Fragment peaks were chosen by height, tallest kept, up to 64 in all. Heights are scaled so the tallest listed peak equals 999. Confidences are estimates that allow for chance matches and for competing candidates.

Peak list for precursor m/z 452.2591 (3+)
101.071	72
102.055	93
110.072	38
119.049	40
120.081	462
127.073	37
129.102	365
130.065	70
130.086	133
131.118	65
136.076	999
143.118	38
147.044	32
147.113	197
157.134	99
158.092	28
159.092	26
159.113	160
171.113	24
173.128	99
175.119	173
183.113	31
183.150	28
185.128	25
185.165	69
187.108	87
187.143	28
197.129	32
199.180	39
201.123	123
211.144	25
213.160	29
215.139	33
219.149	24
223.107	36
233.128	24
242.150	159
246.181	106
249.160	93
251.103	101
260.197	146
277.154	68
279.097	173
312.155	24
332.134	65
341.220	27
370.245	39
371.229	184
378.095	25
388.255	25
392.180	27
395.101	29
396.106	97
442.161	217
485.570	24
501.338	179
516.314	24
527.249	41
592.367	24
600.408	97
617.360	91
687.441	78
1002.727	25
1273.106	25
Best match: YDYILSVLQLK
Match probability: 99%
Mods: none
Molecular formula: C65H103N13O18
Precursor mass error: +0.8 ppm
Explained intensity: 65%
Taxon: Aliivibrio salmonicida
Observed mass: 1353.755 Da
Annotation:
| m/z | ion |
|---|---|
| 147.113 | y1 |
| 260.197 | y2 |
| 388.255 | y3 |
| 501.338 | y4 |
| 600.408 | y5 |
| 687.441 | y6 |
| 279.097 | b2 |
| 442.161 | b3 |
| 129.102 | y1-H2O |
| 130.086 | y1-NH3 |
| 370.245 | y3-H2O |
| 371.229 | y3-NH3 |
| 251.103 | a2 |
| 159.113 | internal SV-CO |
| 173.128 | internal LS-CO |
| 183.113 | internal LS-H2O |
| 185.165 | internal VL-CO |
| 187.108 | internal SV |
| 201.123 | internal LS |
| 213.160 | internal VL |
| 242.150 | internal LQ |
| 249.160 | internal YI-CO |
| 277.154 | internal YI |
| 341.220 | internal VLQ |
| 392.180 | internal DYI |
| 101.071 | Q immonium |
| 136.076 | Y immonium |

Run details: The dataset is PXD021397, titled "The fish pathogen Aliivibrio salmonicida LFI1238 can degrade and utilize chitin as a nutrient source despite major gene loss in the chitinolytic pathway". Sample origin: Aliivibrio salmonicida LFI1238. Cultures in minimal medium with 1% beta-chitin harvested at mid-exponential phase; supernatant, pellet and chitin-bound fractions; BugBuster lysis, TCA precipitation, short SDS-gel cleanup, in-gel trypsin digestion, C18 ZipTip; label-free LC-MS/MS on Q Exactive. The sample: strain: LFI1238; medium: minimal medium with 1% beta-chitin as sole carbon source; time: mid-exponential phase. Proteins were cut into peptides with trypsin. Acquired on Q Exactive with HCD.